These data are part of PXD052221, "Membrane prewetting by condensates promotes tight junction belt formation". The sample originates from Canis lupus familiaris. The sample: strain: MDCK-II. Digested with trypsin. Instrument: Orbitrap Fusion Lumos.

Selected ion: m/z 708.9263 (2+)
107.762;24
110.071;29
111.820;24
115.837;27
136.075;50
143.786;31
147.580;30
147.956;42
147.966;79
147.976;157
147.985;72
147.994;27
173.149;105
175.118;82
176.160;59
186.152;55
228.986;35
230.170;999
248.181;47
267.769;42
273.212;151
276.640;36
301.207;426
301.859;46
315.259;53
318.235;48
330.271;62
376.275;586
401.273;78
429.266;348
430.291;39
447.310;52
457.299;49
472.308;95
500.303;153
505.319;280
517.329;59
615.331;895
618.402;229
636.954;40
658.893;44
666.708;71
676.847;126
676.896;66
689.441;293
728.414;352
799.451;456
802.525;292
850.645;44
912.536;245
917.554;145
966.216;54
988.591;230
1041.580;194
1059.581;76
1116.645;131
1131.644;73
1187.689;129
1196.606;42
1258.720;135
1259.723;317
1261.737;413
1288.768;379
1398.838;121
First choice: [TMT6plex]-AQADLALEK[TMT6plex]
Confidence: 99%
Other candidates: none in contention
Modifications: a TMT 6/10/11-plex tag on the N-terminus and a TMT 6/10/11-plex tag on K9 | Chemical formula: C57[13C]8H111N13[15N]2O19 | Theoretical neutral mass: 1415.8390 Da | From protein: Nuclear mitotic apparatus protein 1 (NUMA1, A0A8I3N6X9) | Residues: 1015-1023 | Species: Canis lupus | Order not shown by the fragments: none
Annotation:
  230.170 tag ion
  615.331 b4
  376.275 y1
  799.451 b6
  301.207 b1
  728.414 b5
  429.266 b2
  689.441 y4
  802.525 y5
  505.319 y2
  912.536 b7
  988.591 y7
  618.402 y3
  1041.580 b8
  500.303 b3
  273.212 a1
  917.554 y6
  1116.645 y8
  472.308 a3
  401.273 a2